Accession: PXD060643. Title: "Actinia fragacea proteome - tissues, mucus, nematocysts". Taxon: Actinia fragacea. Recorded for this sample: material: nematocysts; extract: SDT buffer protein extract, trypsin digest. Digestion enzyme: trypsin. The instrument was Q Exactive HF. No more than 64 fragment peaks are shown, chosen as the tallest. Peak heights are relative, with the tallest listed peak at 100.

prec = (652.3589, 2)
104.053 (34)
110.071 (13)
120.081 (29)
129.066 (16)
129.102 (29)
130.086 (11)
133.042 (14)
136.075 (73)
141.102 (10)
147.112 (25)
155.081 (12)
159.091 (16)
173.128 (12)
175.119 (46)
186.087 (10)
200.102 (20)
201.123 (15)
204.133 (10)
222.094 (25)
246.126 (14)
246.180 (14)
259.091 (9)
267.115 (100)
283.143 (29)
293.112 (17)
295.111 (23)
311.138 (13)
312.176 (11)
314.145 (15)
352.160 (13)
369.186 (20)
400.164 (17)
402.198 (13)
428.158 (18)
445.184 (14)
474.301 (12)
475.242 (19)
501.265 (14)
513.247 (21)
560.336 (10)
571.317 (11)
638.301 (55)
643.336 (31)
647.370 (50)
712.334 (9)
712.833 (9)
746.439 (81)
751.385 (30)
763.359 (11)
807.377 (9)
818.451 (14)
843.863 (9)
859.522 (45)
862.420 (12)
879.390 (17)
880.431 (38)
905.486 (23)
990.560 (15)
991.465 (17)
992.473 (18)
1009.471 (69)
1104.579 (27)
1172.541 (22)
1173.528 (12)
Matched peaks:
mz,ion
147.112,y1 +K
246.180,y2 +V
560.336,y6
647.370,y7 +S
746.439,y8 +V
859.522,y9 +I
990.560,y10 +M
129.066,b2 +AG
200.102,b3 +A
314.145,b4 +N
445.184,b5 +M
129.102,y1-18
130.086,y1-17
428.158,b5-17
104.053,immonium M
Rank 1: AGANMIVSGSAVVK
Probability: 99%
Modified residues: none | Elemental formula: C55H98N16O18S | Monoisotopic mass: 1302.6966 Da | Mass error: +5.1 ppm | Share of listed intensity explained: 27% | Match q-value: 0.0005 | Protein: Ribulose-phosphate 3-epimerase (LOC116301781, A0A6P8IIS6) | Residues the ladder does not order: A1-G2, G9-V12
Likely interfering peptide: MYEELYYHR [z=2] - y1 175.119, b2 295.111, y2 312.176, y3 475.242, y4 638.301, y5 751.385, y6 880.431, y7 1009.471, y8 1172.541